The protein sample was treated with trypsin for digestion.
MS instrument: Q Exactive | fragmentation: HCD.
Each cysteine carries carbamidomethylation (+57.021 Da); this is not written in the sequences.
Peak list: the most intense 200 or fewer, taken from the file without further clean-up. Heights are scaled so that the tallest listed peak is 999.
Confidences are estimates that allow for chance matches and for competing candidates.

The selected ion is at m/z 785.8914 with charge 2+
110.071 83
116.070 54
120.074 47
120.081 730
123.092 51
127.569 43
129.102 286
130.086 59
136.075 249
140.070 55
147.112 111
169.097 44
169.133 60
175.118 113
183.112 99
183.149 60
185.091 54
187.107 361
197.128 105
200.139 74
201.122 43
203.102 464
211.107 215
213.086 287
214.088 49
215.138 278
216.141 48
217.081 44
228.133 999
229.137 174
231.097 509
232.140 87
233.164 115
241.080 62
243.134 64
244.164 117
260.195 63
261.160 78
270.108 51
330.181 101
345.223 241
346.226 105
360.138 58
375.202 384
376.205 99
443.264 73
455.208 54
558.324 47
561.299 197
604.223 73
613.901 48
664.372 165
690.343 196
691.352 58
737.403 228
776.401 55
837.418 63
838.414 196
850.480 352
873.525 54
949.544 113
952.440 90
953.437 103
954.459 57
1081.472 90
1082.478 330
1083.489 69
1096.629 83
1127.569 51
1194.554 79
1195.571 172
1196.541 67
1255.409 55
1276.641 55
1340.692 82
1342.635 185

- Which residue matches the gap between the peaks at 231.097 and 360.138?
  The step is 129.041; glutamate (E) has residue mass 129.043 and matches it.

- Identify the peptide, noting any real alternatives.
  TEEDFVLFCGLLK
Confidence in the match: 0.99

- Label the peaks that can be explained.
  imm F 120.081, y1-H2O 129.102, y1-NH3 130.086, y1 147.112, a2 203.102, b2-H2O 213.086, b2-H2O isotope 214.088, b2 231.097, y2 260.195, b3 360.138, b5-H2O 604.223, y6 737.403, y7 850.480, y8 949.544, y9 1096.629, y11 1340.692
Another precursor seems to contribute: LNFLEDFETDIGR, charge 2, m/z 784.88; its peaks: y1 175.118, b2 228.133, y2 232.140, y3 345.223, b3 375.202, y5 561.299, y6 690.343, y8 952.440, y9 1081.472, y10 1194.554